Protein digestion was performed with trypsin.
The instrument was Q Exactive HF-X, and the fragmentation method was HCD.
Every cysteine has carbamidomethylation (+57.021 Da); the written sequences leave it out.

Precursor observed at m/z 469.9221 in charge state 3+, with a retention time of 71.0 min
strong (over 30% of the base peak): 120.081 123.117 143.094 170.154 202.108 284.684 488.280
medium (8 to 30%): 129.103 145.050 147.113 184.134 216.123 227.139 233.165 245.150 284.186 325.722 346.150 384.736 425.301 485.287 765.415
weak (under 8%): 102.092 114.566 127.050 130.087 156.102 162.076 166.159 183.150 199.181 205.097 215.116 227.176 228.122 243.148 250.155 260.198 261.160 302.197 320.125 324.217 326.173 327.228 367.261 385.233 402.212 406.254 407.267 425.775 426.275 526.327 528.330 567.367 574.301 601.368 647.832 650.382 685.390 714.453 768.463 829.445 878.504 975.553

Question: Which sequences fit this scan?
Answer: {"LFGDPLDKDFLK": "very strong"}

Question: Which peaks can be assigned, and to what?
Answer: y1 (147.113); y2 (260.198); y3 (407.267); y5 (650.382); y6 (765.415); y7 (878.504); y8 (975.553); y8++ (488.280); y10++ (574.301); y11++ (647.832); b2 (261.160); y1-H2O (129.103); y1-NH3 (130.087); b2-H2O (243.148); a2 (233.165); int FGD (320.125); int DPL (326.173); Imm-F (120.081)

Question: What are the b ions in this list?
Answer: b2.

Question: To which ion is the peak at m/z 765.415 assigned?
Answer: You are looking at y6 at m/z 765.415, which corresponds to the last 6 residues (DKDFLK), charge 1+.

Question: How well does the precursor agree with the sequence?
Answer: Against the calculated m/z of 469.9221, the error is -0.1 ppm.